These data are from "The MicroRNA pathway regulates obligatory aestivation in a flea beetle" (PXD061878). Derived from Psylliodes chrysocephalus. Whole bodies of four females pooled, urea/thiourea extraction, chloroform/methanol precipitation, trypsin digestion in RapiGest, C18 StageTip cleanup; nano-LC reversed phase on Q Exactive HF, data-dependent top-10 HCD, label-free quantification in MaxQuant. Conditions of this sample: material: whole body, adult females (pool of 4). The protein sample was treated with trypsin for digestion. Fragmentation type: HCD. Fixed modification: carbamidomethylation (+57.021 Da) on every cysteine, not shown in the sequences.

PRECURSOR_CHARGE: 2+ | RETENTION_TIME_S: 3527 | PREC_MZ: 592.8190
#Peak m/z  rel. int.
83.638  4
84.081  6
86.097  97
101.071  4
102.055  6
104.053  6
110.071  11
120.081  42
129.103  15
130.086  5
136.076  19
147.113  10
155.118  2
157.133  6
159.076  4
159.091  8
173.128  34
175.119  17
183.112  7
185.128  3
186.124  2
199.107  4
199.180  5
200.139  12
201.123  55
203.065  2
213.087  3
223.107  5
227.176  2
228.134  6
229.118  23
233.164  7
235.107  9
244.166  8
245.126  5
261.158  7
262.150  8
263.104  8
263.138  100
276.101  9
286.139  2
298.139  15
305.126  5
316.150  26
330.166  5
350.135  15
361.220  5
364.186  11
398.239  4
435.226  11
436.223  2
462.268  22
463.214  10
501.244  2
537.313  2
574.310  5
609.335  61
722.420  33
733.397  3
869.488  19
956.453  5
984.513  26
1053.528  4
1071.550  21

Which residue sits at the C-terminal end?
Arginine (R)

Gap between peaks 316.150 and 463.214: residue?
The gap equals 147.064 and corresponds to phenylalanine (F), which has a residue mass of 147.068.

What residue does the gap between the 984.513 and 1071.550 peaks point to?
The step is 87.037; serine (S) has residue mass 87.032 and matches it.

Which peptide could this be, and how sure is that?
LSDFLFTVSR
Reliability: almost certain

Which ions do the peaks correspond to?
86.097 is L/I immonium, 120.081 is F immonium, 173.128 is a2, 175.119 is y1, 183.112 is b2-H2O, 201.123 is b2, 203.065 is int. SD, 233.164 is int. FL-CO, 235.107 is int. DF-CO, 245.126 is y2-NH3, 261.158 is int. FL, 262.150 is y2, 263.104 is int. DF, 298.139 is b3-H2O, 316.150 is b3, 350.135 is int. SDF, 361.220 is y3, 435.226 is a4, 462.268 is y4, 463.214 is b4, 609.335 is y5, 722.420 is y6, 869.488 is y7, 984.513 is y8, 1053.528 is y9-H2O, 1071.550 is y9

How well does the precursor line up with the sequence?
Compared with the calculated m/z (592.8191), the error amounts to -0.2 ppm.

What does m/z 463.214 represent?
Identity of m/z 463.214: b4 - the first 4 residues (LSDF), charge 1+.